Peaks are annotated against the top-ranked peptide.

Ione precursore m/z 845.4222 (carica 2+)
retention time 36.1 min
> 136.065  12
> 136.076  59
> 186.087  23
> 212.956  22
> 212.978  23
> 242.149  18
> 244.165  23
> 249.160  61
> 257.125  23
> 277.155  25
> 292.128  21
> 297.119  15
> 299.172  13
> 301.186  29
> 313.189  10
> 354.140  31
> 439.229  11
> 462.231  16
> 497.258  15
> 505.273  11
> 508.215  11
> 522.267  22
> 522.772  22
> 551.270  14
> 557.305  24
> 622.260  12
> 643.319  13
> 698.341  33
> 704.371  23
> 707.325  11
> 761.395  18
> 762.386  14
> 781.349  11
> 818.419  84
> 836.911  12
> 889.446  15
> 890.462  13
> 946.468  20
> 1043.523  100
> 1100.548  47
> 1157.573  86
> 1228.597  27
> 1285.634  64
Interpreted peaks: {"y12": 1043.523, "y14": 1157.573, "y9": 818.419, "y16": 1285.634, "a2": 249.160, "immonium Y": 136.076, "y13": 1100.548, "y3": 301.186, "y15": 1228.597, "b2": 277.155, "y6": 557.305, "QG internal": 186.087, "y7": 704.371, "QGA internal": 257.125, "y2": 244.165, "y12^2+ iso1": 522.772, "y12^2+": 522.267, "YQ internal": 292.128, "y11": 946.468, "y8": 761.395, "b4": 462.231, "y10": 889.446, "y16^2+": 643.319, "precursor-17^2+": 836.911}
Likeliest peptide: LYQGAGGPGAGGFGAQGPK - very high
Mods: none; Calculated mass: 1688.8271 Da; Error: +1.6 ppm; Share of listed intensity explained: 74%; Backbone bonds with an ion: 14 of 18; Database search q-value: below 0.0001; Neutral mass: 1688.830 Da

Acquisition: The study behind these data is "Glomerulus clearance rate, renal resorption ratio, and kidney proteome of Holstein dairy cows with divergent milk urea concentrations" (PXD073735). Source organism: Bos taurus. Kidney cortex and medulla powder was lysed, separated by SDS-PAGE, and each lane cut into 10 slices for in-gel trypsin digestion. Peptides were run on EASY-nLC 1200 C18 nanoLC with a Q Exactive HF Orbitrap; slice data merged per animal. Sample conditions: strain: German Holstein; material: kidney cortex and medulla; medium: total mixed ration, 15% crude protein. Peptides were produced with trypsin as the protease. MS/MS acquired on Q Exactive HF.